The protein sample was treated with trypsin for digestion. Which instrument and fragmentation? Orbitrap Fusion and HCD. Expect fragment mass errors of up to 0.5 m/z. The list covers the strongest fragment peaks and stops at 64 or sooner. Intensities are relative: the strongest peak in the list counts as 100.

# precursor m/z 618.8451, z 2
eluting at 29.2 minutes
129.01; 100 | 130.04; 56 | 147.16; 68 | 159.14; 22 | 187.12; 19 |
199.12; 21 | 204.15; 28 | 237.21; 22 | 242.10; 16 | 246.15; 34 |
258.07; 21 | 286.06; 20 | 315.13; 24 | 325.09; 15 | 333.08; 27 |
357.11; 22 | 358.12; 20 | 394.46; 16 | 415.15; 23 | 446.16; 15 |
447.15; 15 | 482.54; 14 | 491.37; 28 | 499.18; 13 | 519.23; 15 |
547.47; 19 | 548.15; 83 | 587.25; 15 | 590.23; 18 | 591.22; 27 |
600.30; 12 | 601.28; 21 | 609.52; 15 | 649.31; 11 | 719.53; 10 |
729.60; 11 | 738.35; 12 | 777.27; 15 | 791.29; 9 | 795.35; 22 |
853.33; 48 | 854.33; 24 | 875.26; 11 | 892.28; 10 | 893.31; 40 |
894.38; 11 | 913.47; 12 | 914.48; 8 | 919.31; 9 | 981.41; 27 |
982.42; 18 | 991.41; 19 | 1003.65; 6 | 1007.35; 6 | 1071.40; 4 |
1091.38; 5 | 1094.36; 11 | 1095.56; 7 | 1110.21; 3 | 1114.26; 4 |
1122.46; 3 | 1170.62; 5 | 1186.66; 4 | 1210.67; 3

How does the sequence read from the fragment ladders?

The precursor at m/z 618.8451 with charge 2+ has a neutral mass of 1235.676 Da.

From a start of water plus a proton (19.018), the y ions read from the C-terminal end:
y1 147.16: +128.14 = K/Q
y2 246.15: +98.99 = V
y4 446.16: +200.01 = a gap that fits A + E, or C + P, or L/I + S, or T + V (order open)
y6 738.35: +292.19 = a gap that fits E + Y (order open)
y7 853.33: +114.98 = D
y8 981.41: +128.08 = K/Q
y9 1094.36: +112.95 = L/I
Interval from the last y ion to the full peptide (MH+): 142.32 = possibly A + A

Here is the b series, read from the N-terminus and starting from a proton (1.007):
b? 499.18: +498.17 = a gap, not read here
b? 791.29: +292.11 = a gap that fits E + Y (order open)
b? 892.28: +100.99 = T
b? 991.41: +99.13 = V
Gap from the last b ion to MH+ - H2O: 227.26 = a gap that fits A + R, or K/Q + V, or L/I + N (order open)

From these steps alone: (142.32 Da)L(K/Q)D(292.11 Da)TVV(K/Q). L is written for L/I.

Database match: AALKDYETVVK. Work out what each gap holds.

- AA: calculated 142.074, observed 142.32
- YE: calculated 292.106, observed 292.11
Its calculated mass is 1235.676 Da, and the precursor gives 1235.676.

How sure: 99%
Annotation: 129.01 is y1-H2O+; 147.16 is y1+; 246.15 is y2+; 446.16 is y4+; 491.37 is y8++; 499.18 is b5+; 548.15 is y9++; 738.35 is y6+; 791.29 is b7+; 853.33 is y7+; 854.33 is y7+ isotope; 892.28 is b8+; 981.41 is y8+; 982.42 is y8+ isotope; 991.41 is b9+; 1094.36 is y9+